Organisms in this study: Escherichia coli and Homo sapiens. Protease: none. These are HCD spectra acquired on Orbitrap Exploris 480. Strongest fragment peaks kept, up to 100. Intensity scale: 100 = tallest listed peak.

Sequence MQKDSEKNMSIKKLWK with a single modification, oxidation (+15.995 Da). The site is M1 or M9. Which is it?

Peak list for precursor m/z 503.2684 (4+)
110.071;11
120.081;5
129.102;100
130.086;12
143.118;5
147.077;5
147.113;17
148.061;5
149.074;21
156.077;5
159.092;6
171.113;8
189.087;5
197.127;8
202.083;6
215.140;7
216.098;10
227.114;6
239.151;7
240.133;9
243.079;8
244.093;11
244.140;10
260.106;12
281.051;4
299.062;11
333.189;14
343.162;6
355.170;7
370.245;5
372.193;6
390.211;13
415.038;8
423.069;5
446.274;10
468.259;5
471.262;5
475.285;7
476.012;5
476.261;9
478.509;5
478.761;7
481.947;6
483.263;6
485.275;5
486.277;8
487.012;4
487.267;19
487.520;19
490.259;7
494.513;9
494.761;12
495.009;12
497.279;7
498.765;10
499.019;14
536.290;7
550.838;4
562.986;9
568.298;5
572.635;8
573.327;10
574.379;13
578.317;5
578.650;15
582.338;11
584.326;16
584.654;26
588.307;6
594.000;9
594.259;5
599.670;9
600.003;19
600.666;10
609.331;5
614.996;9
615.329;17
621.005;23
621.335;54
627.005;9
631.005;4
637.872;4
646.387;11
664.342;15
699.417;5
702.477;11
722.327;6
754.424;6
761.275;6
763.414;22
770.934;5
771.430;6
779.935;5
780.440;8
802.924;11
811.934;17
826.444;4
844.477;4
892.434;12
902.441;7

It sits on M9: MQKDSEKNM[Oxidation]SIKKLWK. Supporting ion data: b2 at 260.106, y14^3+ at 584.326 and y13^2+ at 811.934. Fit: M9, not M1.

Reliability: 0.99
Peak annotations: {"y1-H2O": 129.10, "p-CH4SO^4+ 13C": 487.52, "p-CH4SO^4+": 487.27, "y13^2+": 811.93, "y1": 147.11, "y14^3+": 584.33, "y2": 333.19, "p-NH3^4+": 499.02, "y4": 574.38, "y1-NH3": 130.09, "b2": 260.11, "y9^2+": 582.34, "y13-H2O^2+": 802.92, "y10^2+": 646.39, "y5": 702.48, "y9-H2O^2+": 573.33, "y3": 446.27, "p-H2O^4+": 498.77, "y15^3+": 627.01, "b2-NH3": 243.08, "y13-CH4SO^2+ 13C": 780.44, "y12^2+": 754.42, "immonium W": 159.09, "y13-CH4SO^2+": 779.94, "y10-NH3^2+": 637.87}